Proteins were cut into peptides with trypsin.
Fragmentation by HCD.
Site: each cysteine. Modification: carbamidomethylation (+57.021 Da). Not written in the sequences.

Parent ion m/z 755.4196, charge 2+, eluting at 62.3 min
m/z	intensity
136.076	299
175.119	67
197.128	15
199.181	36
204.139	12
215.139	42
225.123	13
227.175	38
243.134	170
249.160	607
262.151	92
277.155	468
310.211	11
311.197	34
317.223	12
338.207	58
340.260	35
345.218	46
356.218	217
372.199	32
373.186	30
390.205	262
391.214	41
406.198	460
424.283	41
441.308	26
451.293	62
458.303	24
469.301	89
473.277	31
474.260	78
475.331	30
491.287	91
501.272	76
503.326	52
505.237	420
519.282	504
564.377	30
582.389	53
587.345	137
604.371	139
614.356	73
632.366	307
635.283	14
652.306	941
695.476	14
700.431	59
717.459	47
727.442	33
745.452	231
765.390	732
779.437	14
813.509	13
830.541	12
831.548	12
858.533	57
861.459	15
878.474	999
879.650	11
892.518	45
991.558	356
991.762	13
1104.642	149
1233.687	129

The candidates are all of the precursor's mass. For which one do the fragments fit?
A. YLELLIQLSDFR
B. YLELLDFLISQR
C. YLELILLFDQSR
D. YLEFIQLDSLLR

Select C (YLELILLFDQSR). The b and y ions that match come to 11 for A, 10 for B, 15 for C and 5 for D.

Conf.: 99%
Assignments:
Imm-Y	136.076
y1	175.119
int. LI-CO	199.181
int. LE-CO	215.139
int. LE-H2O	225.123
int. LI	227.175
int. LE	243.134
a2	249.160
y2	262.151
b2	277.155
int. LEL-H2O	338.207
int. LIL	340.260
int. LEL	356.218
y3-H2O	372.199
y3-NH3	373.186
b3	406.198
int. LELI	469.301
a4	491.287
b4-H2O	501.272
y4	505.237
b4	519.282
a5	604.371
b5-H2O	614.356
b5	632.366
y5-NH3	635.283
y5	652.306
a6	717.459
b6-H2O	727.442
b6	745.452
y6	765.390
a7	830.541
a7+i	831.548
b7	858.533
y7	878.474
y8	991.558
y9	1104.642
y10	1233.687